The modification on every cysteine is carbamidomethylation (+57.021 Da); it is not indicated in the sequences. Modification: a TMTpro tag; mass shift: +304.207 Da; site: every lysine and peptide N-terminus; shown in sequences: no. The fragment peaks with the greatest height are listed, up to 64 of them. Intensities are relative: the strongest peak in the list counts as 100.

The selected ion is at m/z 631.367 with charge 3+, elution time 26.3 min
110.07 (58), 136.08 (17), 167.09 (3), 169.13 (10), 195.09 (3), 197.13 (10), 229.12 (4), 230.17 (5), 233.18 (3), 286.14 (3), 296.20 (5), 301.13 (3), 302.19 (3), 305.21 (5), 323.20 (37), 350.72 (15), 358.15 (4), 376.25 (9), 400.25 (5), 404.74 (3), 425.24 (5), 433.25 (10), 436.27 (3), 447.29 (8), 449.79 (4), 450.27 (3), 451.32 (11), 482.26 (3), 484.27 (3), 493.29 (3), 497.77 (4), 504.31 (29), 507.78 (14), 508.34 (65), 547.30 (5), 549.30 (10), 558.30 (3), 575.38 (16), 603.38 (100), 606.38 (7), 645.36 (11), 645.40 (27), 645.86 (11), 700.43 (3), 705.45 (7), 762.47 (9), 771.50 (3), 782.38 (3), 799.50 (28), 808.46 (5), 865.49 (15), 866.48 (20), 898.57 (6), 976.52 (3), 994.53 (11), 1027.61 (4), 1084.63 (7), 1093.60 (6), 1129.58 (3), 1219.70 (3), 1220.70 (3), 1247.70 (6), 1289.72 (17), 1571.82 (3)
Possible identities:
  AAGVPVVEGYHGK, 99%
PTMs: only the fixed ones; Chemical formula: C74[13C]14H140N18[15N]4O23; Calculated monoisotopic mass: 1891.0813 Da; Explained intensity: 83%; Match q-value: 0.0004; Organism: Mus musculus; Measured neutral mass: 1891.079 Da; Order taken from the database: none
Labelled peaks: 451.32 y1, 508.34 y2, 645.40 y3, 323.20 y3 2+, 808.46 y4, 404.74 y4 2+, 865.49 y5, 433.25 y5 2+, 994.53 y6, 497.77 y6 2+, 1093.60 y7, 547.30 y7 2+, 1289.72 y9, 645.36 y9 2+, 376.25 b1, 447.29 b2, 504.31 b3, 603.38 b4, 700.43 b5, 799.50 b6, 898.57 b7, 1027.61 b8, 1084.63 b9, 1247.70 b10, 976.52 y6-H2O, 575.38 a4, 771.50 a6, 1219.70 a10, 167.09 HG-CO internal, 169.13 VP-CO internal, 195.09 HG internal, 197.13 VP internal, 229.12 VE internal, 286.14 VEG internal, 296.20 VPV internal, 301.13 YH internal, 358.15 GYH internal, 425.24 PVVE internal, 482.26 PVVEG internal, 110.07 imm. H, 136.08 imm. Y, 305.21 cleaved tag, 645.86 y9 2+ 13C, 1220.70 a10 13C

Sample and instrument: The sample derives from Mus musculus. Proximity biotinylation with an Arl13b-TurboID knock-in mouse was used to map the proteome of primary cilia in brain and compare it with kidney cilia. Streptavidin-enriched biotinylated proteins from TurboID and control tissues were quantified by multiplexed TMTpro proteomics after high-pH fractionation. For digestion, trypsin was used. Fragmented by HCD.